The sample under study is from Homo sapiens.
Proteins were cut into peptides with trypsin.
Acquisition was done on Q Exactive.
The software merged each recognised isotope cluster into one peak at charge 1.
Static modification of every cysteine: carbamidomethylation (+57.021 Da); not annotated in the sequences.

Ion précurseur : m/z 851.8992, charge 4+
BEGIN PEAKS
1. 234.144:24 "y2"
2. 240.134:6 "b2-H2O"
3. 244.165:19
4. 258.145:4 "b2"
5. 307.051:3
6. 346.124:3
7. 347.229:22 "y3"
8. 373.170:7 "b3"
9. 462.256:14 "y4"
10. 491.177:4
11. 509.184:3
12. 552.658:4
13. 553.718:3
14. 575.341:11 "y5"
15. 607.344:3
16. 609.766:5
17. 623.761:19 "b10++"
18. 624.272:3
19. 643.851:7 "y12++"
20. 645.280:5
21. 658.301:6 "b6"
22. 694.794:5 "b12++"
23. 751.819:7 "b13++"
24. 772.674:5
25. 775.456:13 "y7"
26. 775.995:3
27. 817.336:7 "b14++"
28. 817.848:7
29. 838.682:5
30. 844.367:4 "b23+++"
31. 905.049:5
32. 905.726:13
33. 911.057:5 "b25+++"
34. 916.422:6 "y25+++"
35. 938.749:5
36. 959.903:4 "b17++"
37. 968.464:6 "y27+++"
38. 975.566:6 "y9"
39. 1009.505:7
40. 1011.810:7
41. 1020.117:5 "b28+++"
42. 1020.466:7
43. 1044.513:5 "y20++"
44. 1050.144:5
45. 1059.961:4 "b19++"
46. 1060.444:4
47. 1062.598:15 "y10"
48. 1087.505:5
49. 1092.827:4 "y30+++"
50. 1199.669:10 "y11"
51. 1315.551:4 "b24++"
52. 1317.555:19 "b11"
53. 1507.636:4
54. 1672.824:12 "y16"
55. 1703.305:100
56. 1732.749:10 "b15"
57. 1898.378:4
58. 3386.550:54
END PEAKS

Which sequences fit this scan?
1. KEDEGVYQCHAANMVGEAESHSTVTVLDLSK, probability 99%

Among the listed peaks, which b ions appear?
b2, b3, b6, b10, b11, b12, b13, b14, b15, b17, b19, b23, b24, b25 and b28.

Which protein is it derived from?
Insulin-like growth factor-binding protein-like 1 (IGFBPL1, Q8WX77), residues 235 to 265.